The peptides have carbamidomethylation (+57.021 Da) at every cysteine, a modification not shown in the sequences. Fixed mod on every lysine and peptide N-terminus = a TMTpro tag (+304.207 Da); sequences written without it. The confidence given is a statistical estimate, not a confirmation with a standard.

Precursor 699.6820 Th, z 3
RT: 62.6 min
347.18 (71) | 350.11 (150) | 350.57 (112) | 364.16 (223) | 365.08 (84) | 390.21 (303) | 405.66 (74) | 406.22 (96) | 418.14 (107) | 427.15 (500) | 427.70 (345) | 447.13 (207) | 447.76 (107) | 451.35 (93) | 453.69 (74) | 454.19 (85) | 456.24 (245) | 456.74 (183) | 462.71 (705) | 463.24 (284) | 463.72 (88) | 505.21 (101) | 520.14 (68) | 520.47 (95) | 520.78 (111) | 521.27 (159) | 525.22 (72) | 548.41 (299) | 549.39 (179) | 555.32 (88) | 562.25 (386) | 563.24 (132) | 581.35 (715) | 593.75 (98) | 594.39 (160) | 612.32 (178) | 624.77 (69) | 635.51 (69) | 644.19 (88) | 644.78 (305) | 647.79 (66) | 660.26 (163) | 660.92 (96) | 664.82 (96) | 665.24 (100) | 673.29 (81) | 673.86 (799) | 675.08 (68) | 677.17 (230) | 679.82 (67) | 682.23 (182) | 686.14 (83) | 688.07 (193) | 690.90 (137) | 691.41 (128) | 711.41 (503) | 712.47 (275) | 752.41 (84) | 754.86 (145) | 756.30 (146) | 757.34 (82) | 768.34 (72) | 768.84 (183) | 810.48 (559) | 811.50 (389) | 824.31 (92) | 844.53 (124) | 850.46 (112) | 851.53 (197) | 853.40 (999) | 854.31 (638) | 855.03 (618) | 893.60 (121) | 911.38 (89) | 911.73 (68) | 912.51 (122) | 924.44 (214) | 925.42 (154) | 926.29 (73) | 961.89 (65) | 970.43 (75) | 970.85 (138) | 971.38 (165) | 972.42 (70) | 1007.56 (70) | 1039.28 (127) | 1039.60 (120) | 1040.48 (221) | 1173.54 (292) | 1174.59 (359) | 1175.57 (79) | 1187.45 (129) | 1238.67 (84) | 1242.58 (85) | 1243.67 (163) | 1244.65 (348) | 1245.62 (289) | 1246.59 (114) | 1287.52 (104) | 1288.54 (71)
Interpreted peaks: 853.40 y9, 462.71 y10^2, 854.31 y9 isotope, 810.48 b5, 711.41 b4, 427.15 y9^2, 562.25 y6, 1244.65 b9, 644.78 y13^2, 390.21 y4, 1173.54 b8, 1245.62 b9 isotope, 712.47 b4 isotope, 924.44 y10, 612.32 b3, 925.42 y10 isotope, 756.30 y8, 563.24 y6 isotope, 1287.52 y13, 505.21 y5, 593.75 y12^2, 520.47 y11^2, 757.34 y8 isotope, 453.69 y10-18^2, 768.34 b12^2, 525.22 b2, 1288.54 y13 isotope, 635.51 y13-18^2, 961.89 b17^2
Candidate sequences:
#1 GYSVVTFDAPGHGDGTGR, probability 99%
PTMs: only the fixed ones
Formula: C85[13C]7H138N24[15N]2O30
Calculated monoisotopic mass: 2096.0248 Da
Bond coverage: 13 of 17
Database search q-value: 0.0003
Species: Streptomyces formicae
Measured neutral mass: 2096.024 Da
Stretches of unproven order: G1-Y2, G11-H12, G15-G17

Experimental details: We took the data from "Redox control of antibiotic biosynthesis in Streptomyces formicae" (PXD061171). Organism(s): Streptomyces formicae. Recorded for this sample: material: whole-cell biomass; medium: SFM agar; time: 5 days growth. Protease for the digest: trypsin. Spectra were recorded on Orbitrap Eclipse using CID fragmentation. Fragment m/z values are accurate only to about 0.5.